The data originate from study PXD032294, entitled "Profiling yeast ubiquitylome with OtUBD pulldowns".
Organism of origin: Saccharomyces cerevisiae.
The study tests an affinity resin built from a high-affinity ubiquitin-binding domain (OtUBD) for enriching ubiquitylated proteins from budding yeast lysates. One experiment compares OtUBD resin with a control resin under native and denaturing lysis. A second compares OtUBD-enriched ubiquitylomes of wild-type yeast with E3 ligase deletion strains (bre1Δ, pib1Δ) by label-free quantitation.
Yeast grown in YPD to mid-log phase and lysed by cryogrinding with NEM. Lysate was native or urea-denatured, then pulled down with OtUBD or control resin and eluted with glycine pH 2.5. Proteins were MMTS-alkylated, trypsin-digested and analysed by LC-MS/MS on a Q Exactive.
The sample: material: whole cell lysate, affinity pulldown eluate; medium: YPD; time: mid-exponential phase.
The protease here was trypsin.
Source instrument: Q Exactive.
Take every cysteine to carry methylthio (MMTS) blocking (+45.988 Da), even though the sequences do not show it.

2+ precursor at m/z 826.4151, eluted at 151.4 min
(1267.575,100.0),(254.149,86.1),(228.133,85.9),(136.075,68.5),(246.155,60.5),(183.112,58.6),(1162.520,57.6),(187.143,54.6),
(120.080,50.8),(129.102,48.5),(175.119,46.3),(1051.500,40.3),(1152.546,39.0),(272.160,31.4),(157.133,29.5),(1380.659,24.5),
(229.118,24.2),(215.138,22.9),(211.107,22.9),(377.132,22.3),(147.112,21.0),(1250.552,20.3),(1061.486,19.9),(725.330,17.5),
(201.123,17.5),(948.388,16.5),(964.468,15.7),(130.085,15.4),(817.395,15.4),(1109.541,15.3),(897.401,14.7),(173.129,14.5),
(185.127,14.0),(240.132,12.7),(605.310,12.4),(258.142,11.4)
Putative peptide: LSAIDTSFDDLLDAR (prob. 99%)
Modified residues: none
Chemical formula: C71H114N18O27
Calculated mass: 1650.8101 Da
Precursor mass error: +3.4 ppm
Intensity explained: 56%
From protein: Mitochondrial distribution and morphology protein 30 (MDM30, Q05930)
Residues: 198-212
Measured neutral mass: 1650.816 Da
Order not shown by the fragments: L1-S2, D9-D13
Fragment annotation:
| m/z | ion |
|---|---|
| 120.080 | imm. F |
| 157.133 | internal-AI-CO |
| 173.129 | a2 |
| 175.119 | y1 |
| 183.112 | b2-H2O |
| 185.127 | internal-AI |
| 201.123 | b2 |
| 229.118 | internal-ID |
| 246.155 | y2 |
| 254.149 | b3-H2O |
| 272.160 | b3 |
| 817.395 | y7 |
| 964.468 | y8 |
| 1051.500 | y9 |
| 1152.546 | y10 |
| 1250.552 | y11-NH3 |
| 1267.575 | y11 |
| 1380.659 | y12 |